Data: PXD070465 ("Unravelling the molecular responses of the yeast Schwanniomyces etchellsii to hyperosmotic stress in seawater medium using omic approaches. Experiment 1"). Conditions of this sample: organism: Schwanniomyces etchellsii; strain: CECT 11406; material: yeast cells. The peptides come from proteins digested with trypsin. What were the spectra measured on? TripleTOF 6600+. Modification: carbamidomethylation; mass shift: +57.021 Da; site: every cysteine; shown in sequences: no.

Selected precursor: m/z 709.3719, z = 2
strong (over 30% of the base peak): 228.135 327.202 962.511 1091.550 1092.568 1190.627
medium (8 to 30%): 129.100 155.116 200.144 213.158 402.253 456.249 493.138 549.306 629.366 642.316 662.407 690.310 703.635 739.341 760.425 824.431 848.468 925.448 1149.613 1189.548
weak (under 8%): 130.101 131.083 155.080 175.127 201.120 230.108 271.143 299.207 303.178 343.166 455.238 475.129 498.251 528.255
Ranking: {"NLVENGELFVQR": "firm"}
Mass error: -4.8 ppm | Cleavages seen: 8 of 11 | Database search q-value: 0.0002 | Observed mass: 1416.729 Da
Matched peaks:
| m/z | ion |
|---|---|
| 1091.550 | y9 |
| 962.511 | y8 |
| 327.202 | b3 |
| 1190.627 | y10 |
| 228.135 | b2 |
| 200.144 | a2 |
| 848.468 | y7 |
| 402.253 | y3 |
| 549.306 | y4 |
| 662.407 | y5 |
| 456.249 | b4 |
| 739.341 | b7-NH3 |
| 299.207 | a3 |
| 303.178 | y2 |